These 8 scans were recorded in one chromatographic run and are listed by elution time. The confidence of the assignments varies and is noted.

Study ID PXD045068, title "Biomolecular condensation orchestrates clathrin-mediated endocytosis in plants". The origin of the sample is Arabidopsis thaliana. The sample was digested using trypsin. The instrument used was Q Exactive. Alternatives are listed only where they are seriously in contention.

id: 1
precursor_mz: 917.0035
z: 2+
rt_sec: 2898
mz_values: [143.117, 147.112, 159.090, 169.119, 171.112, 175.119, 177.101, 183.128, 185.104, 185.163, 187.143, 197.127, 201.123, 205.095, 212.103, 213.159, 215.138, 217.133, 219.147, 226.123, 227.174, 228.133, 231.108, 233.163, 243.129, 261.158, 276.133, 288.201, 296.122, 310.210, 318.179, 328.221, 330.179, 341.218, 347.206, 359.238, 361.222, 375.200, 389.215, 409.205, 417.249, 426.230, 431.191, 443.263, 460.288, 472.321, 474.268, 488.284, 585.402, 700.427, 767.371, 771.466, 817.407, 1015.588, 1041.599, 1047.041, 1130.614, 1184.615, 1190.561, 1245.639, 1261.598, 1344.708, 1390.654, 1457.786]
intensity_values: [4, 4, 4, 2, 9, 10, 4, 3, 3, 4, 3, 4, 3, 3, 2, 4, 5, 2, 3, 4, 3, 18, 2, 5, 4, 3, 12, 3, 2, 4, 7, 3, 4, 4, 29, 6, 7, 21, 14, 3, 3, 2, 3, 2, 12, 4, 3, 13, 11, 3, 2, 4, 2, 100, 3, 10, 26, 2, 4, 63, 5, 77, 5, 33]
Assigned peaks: 1015.588 y9, 1344.708 y12, 1245.639 y11, 1457.786 y13, 347.206 a4, 1130.614 y10, 375.200 b4, 228.133 b3, 389.215 AGFI internal, 488.284 b5, 460.288 a5, 276.133 AGF internal, 585.402 y5, 175.119 y1, 171.112 b2, 318.179 GFI internal, 359.238 y3, 233.163 FI-CO internal, 213.159 IV internal, 143.117 a2, 177.101 GF-CO internal, 185.163 IV-CO internal, 771.466 y7, 472.321 y4, 700.427 y6, 417.249 GFIV internal, 227.174 II internal, 261.158 FI internal, 205.095 GF internal, 288.201 y2, 431.191 DPFA internal, 817.407 b8
Match: VAGFIVDDPFADIIAIR as its M+1 isotope
How sure: 99%
Modifications: none
Formula: C86H134N20O24
Share of listed intensity explained: 82%

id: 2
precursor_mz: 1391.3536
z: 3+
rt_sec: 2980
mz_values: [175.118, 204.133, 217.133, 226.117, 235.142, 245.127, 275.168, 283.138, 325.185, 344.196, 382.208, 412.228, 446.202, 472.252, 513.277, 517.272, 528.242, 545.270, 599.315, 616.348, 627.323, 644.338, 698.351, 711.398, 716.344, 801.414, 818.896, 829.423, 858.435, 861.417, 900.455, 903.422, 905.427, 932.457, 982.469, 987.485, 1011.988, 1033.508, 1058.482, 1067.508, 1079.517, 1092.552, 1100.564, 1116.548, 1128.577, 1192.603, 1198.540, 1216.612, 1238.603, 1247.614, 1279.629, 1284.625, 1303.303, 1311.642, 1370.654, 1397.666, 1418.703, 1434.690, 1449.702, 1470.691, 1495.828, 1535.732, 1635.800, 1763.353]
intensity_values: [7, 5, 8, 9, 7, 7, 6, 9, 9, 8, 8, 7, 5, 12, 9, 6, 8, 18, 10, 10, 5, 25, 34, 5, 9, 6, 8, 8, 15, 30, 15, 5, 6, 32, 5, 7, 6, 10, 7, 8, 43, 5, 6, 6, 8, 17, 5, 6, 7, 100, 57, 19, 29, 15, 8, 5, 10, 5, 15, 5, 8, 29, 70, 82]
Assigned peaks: 1247.614 y24^2+, 1635.800 y31^2+, 1279.629 y12, 1079.517 y10, 698.351 y7, 932.457 y9, 861.417 y8, 1303.303 y38^3+, 1535.732 y29^2+, 644.338 b6, 545.270 b5, 1192.603 y11, 1449.702 b14, 900.455 b9, 1311.642 y25^2+, 472.252 VQPF internal, 1418.703 y27^2+, 325.185 PQV internal, 226.117 PQ internal, 513.277 y5, 283.138 GPQ internal, 528.242 b5-NH3, 344.196 PFV internal, 382.208 GPQV internal, 829.423 b8, 1067.508 y21-NH3^2+, 818.896 y16^2+, 235.142 a2, 987.485 b10, 245.127 b2-H2O, 412.228 y4, 1238.603 y24-H2O^2+, 1011.988 y20^2+, 275.168 y3, 517.272 a5, 1100.564 b11, 1116.548 y22-H2O^2+, 446.202 YGPQ internal, 204.133 y2, 627.323 b6-NH3
Match: VYGPQVGQASLFSDVQPFVQSALDGSNVSIFAYGQTHAGK as its M+2 isotope
How sure: 95%
Modifications: none
Formula: C188H281N49O59
Share of listed intensity explained: 73%

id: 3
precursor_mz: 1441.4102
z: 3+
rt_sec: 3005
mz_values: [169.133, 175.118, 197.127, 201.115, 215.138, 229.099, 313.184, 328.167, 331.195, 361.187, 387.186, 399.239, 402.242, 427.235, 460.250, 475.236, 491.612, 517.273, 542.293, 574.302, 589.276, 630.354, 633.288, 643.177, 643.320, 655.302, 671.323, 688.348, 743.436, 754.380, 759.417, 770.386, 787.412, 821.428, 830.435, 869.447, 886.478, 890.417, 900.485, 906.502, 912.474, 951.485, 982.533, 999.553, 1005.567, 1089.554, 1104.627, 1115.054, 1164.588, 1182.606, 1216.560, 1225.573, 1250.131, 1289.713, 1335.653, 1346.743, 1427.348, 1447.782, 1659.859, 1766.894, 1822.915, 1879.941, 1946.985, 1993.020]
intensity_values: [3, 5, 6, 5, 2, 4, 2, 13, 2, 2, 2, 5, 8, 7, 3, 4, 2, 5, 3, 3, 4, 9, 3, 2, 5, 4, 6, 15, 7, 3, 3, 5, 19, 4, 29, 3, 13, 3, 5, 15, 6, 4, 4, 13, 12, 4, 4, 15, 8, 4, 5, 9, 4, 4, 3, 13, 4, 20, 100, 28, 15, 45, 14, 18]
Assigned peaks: 1659.859 y15, 1879.941 y17, 830.435 y15^2+, 1447.782 y13, 787.412 b7, 1993.020 y18, 688.348 b6, 906.502 y7, 1822.915 y16, 1115.054 b20^2+, 1346.743 y12, 886.478 b8, 328.167 b3, 1005.567 y8, 630.354 y5, 1164.588 b21^2+, 402.242 y3, 427.235 b4, 743.436 y6, 671.323 b6-NH3, 197.127 b2, 770.386 b7-NH3, 399.239 a4, 517.273 y4, 175.118 y1, 1289.713 y11, 589.276 PMVFN internal, 229.099 PM internal, 821.428 y15-H2O^2+, 1104.627 y9, 475.236 PMVF internal, 982.533 b9-NH3, 869.447 b8-NH3, 759.417 a7, 169.133 a2, 574.302 b5, 460.250 VFNV internal, 313.184 NVV internal, 361.187 VFN internal
Match: VPMVFNVVILSPHGYFAQDNVLGYPDTGGQVVYILDQVR as its M+2 isotope
How sure: 98%
Modifications: none
Formula: C200H303N49O56S
Share of listed intensity explained: 77%

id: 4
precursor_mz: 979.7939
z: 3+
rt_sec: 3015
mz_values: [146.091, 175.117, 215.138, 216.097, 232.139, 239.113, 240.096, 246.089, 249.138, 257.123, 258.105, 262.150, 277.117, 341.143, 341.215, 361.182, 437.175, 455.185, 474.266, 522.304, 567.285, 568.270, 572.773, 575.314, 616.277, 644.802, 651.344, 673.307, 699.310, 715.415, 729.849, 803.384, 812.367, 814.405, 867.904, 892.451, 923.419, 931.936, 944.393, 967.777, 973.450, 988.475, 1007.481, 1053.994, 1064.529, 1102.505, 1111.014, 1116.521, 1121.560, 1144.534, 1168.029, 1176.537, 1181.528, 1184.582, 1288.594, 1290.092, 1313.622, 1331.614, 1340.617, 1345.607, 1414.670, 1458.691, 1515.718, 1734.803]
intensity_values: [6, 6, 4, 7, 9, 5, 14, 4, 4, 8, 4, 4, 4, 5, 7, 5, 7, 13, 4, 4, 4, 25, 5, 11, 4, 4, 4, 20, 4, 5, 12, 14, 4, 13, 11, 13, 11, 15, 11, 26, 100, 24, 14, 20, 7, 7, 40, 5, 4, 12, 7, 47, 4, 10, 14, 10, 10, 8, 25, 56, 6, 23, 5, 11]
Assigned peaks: 973.450 parent-H2O^3+, 1345.607 y13, 1176.537 y21^2+, 1111.014 y20^2+, 1340.617 y24^2+, 568.270 b5-NH3, 988.475 y18^2+, 1458.691 y14, 673.307 y13^2+, 1053.994 y19^2+, 931.936 y17^2+, 1288.594 y12, 1007.481 y9, 803.384 y15^2+, 240.096 b2-NH3, 455.185 b4-NH3, 892.451 y8, 1144.534 y10, 729.849 y14^2+, 923.419 y17-NH3^2+, 1734.803 y16, 575.314 y5, 867.904 y16^2+, 944.393 b8-NH3, 1290.092 y23^2+, 232.139 y2, 257.123 b2, 1331.614 b11, 1168.029 y21-NH3^2+, 216.097 TN internal, 1102.505 y20-NH3^2+, 175.117 y1, 239.113 b2-H2O, 341.143 b3-NH3, 572.773 y10^2+, 361.182 y3, 644.802 y12^2+, 567.285 b5-H2O, 215.138 TL internal, 474.266 y4, 699.310 b6-NH3, 812.367 b7-H2O, 277.117 EF internal, 1181.528 b21^2+, 246.089 MN internal, 258.105 QE internal
Match: QQTNLMNMLQEFIGGSHDSMVTLEGR as its M+1 isotope
How sure: 99%
Modifications: none
Formula: C122H198N36O42S3
Share of listed intensity explained: 84%

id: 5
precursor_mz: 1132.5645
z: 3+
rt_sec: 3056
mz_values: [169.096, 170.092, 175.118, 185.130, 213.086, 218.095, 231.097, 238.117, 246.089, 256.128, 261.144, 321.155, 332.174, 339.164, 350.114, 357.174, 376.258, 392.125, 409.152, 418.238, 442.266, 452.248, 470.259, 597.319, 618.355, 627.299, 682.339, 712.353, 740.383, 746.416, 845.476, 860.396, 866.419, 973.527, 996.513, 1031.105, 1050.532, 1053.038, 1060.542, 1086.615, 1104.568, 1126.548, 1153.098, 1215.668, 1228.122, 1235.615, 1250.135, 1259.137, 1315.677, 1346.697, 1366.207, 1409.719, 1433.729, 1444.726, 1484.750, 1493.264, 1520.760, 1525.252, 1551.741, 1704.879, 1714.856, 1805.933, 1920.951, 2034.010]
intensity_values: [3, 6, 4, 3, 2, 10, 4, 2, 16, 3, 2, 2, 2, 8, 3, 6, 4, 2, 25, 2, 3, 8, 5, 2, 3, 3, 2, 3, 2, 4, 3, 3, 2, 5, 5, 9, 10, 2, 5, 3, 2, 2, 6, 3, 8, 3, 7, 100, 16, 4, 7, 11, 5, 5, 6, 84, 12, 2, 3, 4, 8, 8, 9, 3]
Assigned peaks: 1259.137 y23^2+, 409.152 b3, 246.089 b2, 1315.677 y24^2+, 1520.760 y13, 1409.719 y26^2+, 1050.532 y29^3+, 218.095 a2, 1920.951 y17, 1805.933 y16, 1366.207 y25^2+, 1250.135 y23-H2O^2+, 1484.750 y28-H2O^2+, 1153.098 y21^2+, 357.174 PAST internal, 470.259 ELQV internal, 1433.729 y12, 973.527 y8, 746.416 y6, 1346.697 y11, 1704.879 y15, 175.118 y1, 1215.668 y10, 618.355 y5, 256.128 PAS internal, 845.476 y7, 169.096 PA internal, 860.396 b8-H2O, 1086.615 y9, 392.125 b3-NH3, 238.117 PAS-H2O internal, 597.319 PDLSAI internal, 1126.548 parent-NH3^3+, 213.086 PD internal, 418.238 y3, 1053.038 y19^2+
Match: NMYPASTIPDLSAIDTALSSMELQVQSIKDR as its M+1 isotope
How sure: 99%
Modifications: none
Formula: C145H240N38O51S2
Share of listed intensity explained: 62%

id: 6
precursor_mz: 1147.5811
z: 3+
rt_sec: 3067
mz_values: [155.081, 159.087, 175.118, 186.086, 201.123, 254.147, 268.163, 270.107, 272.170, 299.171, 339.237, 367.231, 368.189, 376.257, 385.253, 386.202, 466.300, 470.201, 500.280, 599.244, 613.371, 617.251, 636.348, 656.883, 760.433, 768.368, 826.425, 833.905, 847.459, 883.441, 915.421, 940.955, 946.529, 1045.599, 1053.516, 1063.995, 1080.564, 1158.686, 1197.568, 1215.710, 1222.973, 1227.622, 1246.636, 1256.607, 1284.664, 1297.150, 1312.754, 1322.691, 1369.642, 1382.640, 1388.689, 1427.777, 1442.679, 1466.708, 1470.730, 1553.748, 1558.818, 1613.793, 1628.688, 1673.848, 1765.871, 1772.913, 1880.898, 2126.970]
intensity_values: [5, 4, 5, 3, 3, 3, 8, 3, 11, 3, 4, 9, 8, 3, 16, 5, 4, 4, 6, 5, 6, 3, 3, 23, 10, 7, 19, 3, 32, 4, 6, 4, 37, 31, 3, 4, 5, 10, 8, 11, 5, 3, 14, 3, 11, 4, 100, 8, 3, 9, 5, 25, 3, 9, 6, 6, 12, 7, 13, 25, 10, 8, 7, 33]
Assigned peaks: 1312.754 y12, 946.529 y8, 2126.970 b21, 847.459 y7, 1045.599 y9, 1427.777 y13, 1673.848 y15, 656.883 y12^2+, 385.253 y3, 1558.818 y14, 1215.710 y11, 272.170 y2, 1765.871 b18, 760.433 y6, 1158.686 y10, 1466.708 b15, 367.231 PGLV internal, 1197.568 b24^2+, 268.163 PGL internal, 368.189 b5-H2O, 1772.913 y16, 1880.898 b19, 768.368 b16-H2O^2+, 1553.748 b16, 613.371 y5, 500.280 y4, 1470.730 y27^2+, 175.118 y1, 155.081 GP internal, 386.202 b5, 883.441 b18^2+, 1063.995 b21^2+, 940.955 b19^2+, 466.300 PGLVV internal, 299.171 b4, 833.905 b17^2+, 270.107 DPG internal, 201.123 IS internal, 186.086 b3
Match: GGAISIGGPHPPFYDSLVDMDPGLVVSFLDLPR as its M+2 isotope
How sure: 99%
Modifications: none
Formula: C158H240N38O46S
Share of listed intensity explained: 78%

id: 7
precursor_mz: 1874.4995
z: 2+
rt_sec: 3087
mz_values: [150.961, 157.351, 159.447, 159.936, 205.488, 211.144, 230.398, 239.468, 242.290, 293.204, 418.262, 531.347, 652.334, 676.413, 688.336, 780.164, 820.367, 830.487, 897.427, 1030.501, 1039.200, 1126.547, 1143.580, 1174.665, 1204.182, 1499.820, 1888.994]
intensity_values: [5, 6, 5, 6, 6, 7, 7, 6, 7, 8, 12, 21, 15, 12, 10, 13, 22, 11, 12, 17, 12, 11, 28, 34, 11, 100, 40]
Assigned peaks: 1499.820 y15, 1888.994 y18, 1174.665 y12, 1143.580 b10, 820.367 b7, 531.347 y5, 1030.501 b9, 418.262 y4, 830.487 y8, 211.144 PL internal
Match: EVIESFDPLIITQASTINQFPLDASSVEAVLAISK as its M+2 isotope
How sure: 85%
Modifications: none
Formula: C169H273N39O56
Share of listed intensity explained: 66%

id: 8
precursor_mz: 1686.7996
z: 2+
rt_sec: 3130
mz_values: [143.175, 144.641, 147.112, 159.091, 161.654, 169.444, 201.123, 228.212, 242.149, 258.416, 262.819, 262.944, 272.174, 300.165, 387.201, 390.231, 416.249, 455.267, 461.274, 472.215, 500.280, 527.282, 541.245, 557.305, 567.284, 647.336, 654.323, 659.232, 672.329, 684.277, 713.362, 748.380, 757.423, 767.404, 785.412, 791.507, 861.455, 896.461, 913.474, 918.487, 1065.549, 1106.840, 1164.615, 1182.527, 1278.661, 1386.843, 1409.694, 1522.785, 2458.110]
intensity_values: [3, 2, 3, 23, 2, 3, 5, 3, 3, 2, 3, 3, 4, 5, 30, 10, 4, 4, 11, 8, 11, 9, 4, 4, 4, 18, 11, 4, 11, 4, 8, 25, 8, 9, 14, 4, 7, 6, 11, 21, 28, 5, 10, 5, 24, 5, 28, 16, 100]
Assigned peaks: 2458.110 y22, 387.201 b3, 1065.549 y11, 1409.694 y14, 748.380 y8, 1278.661 y13, 159.091 imm. W, 918.487 y10, 647.336 y7, 1522.785 y15, 785.412 b7, 461.274 y5, 913.474 b8, 672.329 b6, 654.323 b6-H2O, 500.280 b4, 1164.615 y12, 390.231 y4, 767.404 b7-H2O, 472.215 WIGD internal, 757.423 a7, 861.455 y9, 896.461 b8-NH3, 201.123 b2, 557.305 b5, 242.149 LQ internal, 147.112 y1
Match: SLWIGDLQPWMDENYLMNVFGLTGEATAAK as its M+2 isotope
How sure: 80%
Competing matches: SLWIGDLQ[+0.9840]PWMDENYLMNVFGLTGEATAAK as its M+1 isotope [5%]
The extra dalton could be deamidation or an isotope peak.